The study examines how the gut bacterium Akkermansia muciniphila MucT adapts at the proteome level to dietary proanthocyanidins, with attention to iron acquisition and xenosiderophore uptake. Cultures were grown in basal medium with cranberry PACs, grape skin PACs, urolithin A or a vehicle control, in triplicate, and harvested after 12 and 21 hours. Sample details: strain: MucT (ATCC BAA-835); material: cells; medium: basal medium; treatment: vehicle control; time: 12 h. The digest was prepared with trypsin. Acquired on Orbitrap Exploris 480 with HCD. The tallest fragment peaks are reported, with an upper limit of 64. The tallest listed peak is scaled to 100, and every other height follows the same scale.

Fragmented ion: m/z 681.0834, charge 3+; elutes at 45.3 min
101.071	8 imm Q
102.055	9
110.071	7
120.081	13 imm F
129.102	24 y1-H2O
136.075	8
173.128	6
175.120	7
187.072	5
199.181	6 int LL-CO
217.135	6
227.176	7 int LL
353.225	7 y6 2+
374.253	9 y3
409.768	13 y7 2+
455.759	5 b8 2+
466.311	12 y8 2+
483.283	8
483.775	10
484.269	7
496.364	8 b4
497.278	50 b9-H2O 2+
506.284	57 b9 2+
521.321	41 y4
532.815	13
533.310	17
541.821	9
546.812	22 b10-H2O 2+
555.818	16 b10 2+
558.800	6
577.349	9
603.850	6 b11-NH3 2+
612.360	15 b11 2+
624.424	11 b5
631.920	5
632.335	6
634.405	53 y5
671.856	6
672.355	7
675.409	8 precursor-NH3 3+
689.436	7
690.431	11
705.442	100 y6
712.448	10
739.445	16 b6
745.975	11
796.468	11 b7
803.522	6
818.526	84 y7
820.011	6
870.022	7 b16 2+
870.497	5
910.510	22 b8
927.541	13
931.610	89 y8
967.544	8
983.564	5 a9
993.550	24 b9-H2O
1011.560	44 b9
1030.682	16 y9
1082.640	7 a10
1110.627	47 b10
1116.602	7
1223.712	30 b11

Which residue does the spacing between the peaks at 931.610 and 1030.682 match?
The peaks are 99.072 apart, matching valine (V) with residue mass 99.068.

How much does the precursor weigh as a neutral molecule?
Neutral mass: 2040.228 Da; formula: (m/z − 1.00728) × 3.

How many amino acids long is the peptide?
Length: 18 residues.

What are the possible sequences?
1. LRLLQDGNTVLLALFARK (0.99)

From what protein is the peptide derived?
LicD family protein (Amuc_1746, B2UMK8), residues 65 to 82.

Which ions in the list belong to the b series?
b4, b5, b6, b7, b8, b9, b10, b11 and b16.